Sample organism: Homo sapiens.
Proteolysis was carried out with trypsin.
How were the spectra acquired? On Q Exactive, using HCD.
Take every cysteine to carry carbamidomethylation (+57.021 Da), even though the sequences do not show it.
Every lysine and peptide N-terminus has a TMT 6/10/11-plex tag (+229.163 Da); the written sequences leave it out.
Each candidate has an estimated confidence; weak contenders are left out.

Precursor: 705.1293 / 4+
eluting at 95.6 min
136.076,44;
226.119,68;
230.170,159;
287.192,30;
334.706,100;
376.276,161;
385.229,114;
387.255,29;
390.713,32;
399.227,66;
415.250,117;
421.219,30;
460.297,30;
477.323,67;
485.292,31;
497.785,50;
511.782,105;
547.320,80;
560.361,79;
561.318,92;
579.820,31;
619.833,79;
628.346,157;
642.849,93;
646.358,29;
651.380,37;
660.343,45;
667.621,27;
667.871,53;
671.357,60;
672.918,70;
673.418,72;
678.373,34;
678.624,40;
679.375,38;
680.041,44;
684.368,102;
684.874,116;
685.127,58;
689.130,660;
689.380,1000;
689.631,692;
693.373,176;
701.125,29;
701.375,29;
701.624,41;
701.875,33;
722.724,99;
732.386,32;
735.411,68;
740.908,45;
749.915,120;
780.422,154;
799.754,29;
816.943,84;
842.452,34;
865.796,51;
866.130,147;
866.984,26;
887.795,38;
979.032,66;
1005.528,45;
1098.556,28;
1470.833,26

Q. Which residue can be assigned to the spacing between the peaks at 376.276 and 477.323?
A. The residue mass of threonine (T) is 101.048, which matches the gap of 101.047.

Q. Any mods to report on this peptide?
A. Yes. What should be reported: oxidation on M18.

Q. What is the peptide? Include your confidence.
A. GQPREPQVYTLPPSREEM(ox)TK
Confidence: confident, 99%

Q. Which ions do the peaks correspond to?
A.
| m/z | ion |
|---|---|
| 136.076 | imm Y |
| 230.170 | intact tag |
| 287.192 | b1 |
| 334.706 | b4^2+ |
| 376.276 | y1 |
| 387.255 | a2 |
| 390.713 | b5-NH3^2+ |
| 399.227 | b5^2+ |
| 415.250 | b2 |
| 460.297 | y2-NH3 |
| 477.323 | y2 |
| 511.782 | b7^2+ |
| 560.361 | y3-CH4SO |
| 561.318 | b8^2+ |
| 628.346 | y9-CH4SO^2+ |
| 642.849 | b9^2+ |
| 651.380 | b4-NH3 |
| 660.343 | y9^2+ |
| 684.368 | b10-H2O^2+ |
| 684.874 | b10-H2O^2+ 13C |
| 689.130 | precursor-CH4SO^4+ |
| 689.380 | precursor-CH4SO^4+ 13C |
| 689.631 | precursor-CH4SO^4+ 13C2 |
| 693.373 | b10^2+ |
| 740.908 | b11-H2O^2+ |
| 749.915 | b11^2+ |
| 780.422 | b5-NH3 |
| 1005.528 | b7-NH3 |